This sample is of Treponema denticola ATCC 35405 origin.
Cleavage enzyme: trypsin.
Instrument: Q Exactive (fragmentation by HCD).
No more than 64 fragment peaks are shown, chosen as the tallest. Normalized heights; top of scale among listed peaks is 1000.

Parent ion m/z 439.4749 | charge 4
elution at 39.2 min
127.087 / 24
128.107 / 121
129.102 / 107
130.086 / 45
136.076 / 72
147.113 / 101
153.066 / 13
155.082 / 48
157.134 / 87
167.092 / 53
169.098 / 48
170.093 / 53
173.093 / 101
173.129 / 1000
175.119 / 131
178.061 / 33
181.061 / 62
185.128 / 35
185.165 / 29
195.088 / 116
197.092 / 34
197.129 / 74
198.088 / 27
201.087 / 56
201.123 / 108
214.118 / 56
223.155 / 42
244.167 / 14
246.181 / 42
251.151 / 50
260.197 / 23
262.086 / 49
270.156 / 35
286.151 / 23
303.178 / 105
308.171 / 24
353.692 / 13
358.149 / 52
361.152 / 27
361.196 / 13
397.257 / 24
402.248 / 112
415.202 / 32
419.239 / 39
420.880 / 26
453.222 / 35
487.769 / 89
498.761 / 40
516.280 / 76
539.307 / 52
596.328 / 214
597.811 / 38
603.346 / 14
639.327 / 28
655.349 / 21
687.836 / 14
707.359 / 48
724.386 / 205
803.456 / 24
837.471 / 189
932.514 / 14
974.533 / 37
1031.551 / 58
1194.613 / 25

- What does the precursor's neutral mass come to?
  1753.870 Da, where the mass equals 4 times (m/z − 1.00728).

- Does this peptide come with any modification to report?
  Yes, the peptide carries oxidation on M5.

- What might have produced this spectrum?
  SIVNM[Oxidation]YGHLQGHVQR (99%)

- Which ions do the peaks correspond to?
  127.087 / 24 unassigned
128.107 / 121 unassigned
129.102 / 107 unassigned
130.086 / 45 unassigned
136.076 / 72 immonium Y
147.113 / 101 unassigned
153.066 / 13 unassigned
155.082 / 48 unassigned
157.134 / 87 unassigned
167.092 / 53 internal GH-CO
169.098 / 48 unassigned
170.093 / 53 unassigned
173.093 / 101 unassigned
173.129 / 1000 a(2)
175.119 / 131 y(1)
178.061 / 33 unassigned
181.061 / 62 unassigned
185.128 / 35 unassigned
185.165 / 29 unassigned
195.088 / 116 internal GH
197.092 / 34 unassigned
197.129 / 74 unassigned
198.088 / 27 unassigned
201.087 / 56 unassigned
201.123 / 108 b(2)
214.118 / 56 internal VN
223.155 / 42 internal HL-CO
244.167 / 14 unassigned
246.181 / 42 unassigned
251.151 / 50 internal HL
260.197 / 23 unassigned
262.086 / 49 internal NM[Oxidation]
270.156 / 35 y(4)²⁺
286.151 / 23 y(2)-NH3
303.178 / 105 y(2)
308.171 / 24 internal GHL
353.692 / 13 unassigned
358.149 / 52 internal YGH
361.152 / 27 unassigned
361.196 / 13 unassigned
397.257 / 24 unassigned
402.248 / 112 y(3)
415.202 / 32 unassigned
419.239 / 39 y(7)²⁺
420.880 / 26 unassigned
453.222 / 35 unassigned
487.769 / 89 y(8)²⁺
498.761 / 40 unassigned
516.280 / 76 y(9)²⁺
539.307 / 52 y(4)
596.328 / 214 y(5)
597.811 / 38 y(10)²⁺
603.346 / 14 unassigned
639.327 / 28 unassigned
655.349 / 21 unassigned
687.836 / 14 unassigned
707.359 / 48 y(6)-NH3
724.386 / 205 y(6)
803.456 / 24 unassigned
837.471 / 189 y(7)
932.514 / 14 unassigned
974.533 / 37 y(8)
1031.551 / 58 y(9)
1194.613 / 25 y(10)

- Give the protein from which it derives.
  Cytoplasmic filament protein A (cfpA, Q73PF7), residues 143 to 157.